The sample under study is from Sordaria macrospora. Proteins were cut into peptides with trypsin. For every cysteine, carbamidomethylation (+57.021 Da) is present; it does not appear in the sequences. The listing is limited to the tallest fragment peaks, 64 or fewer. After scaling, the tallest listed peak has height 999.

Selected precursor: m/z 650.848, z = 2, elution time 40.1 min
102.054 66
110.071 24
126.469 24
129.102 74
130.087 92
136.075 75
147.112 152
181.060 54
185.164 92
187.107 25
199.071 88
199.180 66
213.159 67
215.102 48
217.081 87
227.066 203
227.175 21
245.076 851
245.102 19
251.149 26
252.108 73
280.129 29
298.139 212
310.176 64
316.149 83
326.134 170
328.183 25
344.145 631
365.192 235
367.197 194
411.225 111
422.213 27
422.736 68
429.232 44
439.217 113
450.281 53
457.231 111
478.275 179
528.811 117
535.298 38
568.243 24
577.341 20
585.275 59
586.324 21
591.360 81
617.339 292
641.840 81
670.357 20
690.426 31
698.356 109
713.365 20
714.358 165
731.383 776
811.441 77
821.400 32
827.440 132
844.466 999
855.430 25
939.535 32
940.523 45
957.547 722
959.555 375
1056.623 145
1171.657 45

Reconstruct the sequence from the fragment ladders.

The precursor ion (m/z 650.848, charge 2+) has a neutral mass of 1299.681 Da.

The y series goes from the C-terminus, and its starting value is water plus a proton (19.018):
y1 147.112: +128.094 = K
y2 310.176: +163.064 = Y
y3 367.197: +57.021 = G
y5 617.339: +250.142 = possibly H + L/I (order not shown)
y6 731.383: +114.044 = N
y7 844.466: +113.083 = L/I
y8 957.547: +113.081 = L/I
y9 1056.623: +99.076 = V
The whole peptide (MH+) lies 244.07 above the last y ion, matching possibly D + E (order not shown)

The b-ion series, read from the N-terminus, with a start of 1.007 (one proton):
b2 245.076: +244.069 = possibly D + E, or M(+15.99) + P (order not shown)
b3 344.145: +99.069 = V
b4 457.231: +113.086 = L/I

Partial sequence: [244.069]VLLN[250.142]GYK. L stands for leucine or isoleucine, which have the same mass.

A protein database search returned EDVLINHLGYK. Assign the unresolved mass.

The gap of 244.069 is ED, calculated 244.070.
The gap of 250.142 is HL, calculated 250.143.
Whole peptide: calculated 1299.682 Da, measured 1299.681.

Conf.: confident, 99%
What each peak is: 102.05 [a1]; 110.07 [imm. H]; 129.10 [y1-H2O]; 130.09 [y1-NH3]; 136.08 [imm. Y]; 147.11 [y1]; 185.16 [int. VL-CO]; 187.11 [int. DV-CO]; 199.18 [int. LI-CO]; 213.16 [int. VL]; 215.10 [int. DV]; 217.08 [a2]; 227.07 [b2-H2O]; 227.18 [int. LI]; 245.08 [b2]; 251.15 [int. HL]; 252.11 [int. NH]; 310.18 [y2]; 316.15 [a3]; 326.13 [b3-H2O]; 328.18 [int. DVL]; 344.15 [b3]; 365.19 [int. INH]; 367.20 [y3]; 422.21 [int. NHLG]; 422.74 [y7^2]; 429.23 [a4]; 439.22 [b4-H2O]; 457.23 [b4]; 478.28 [int. LINH]; 528.81 [y9^2]; 586.32 [y10^2]; 617.34 [y5]; 641.84 [parent-H2O^2]; 714.36 [y6-NH3]; 731.38 [y6]; 827.44 [y7-NH3]; 844.47 [y7]; 940.52 [y8-NH3]; 957.55 [y8]; 1056.62 [y9]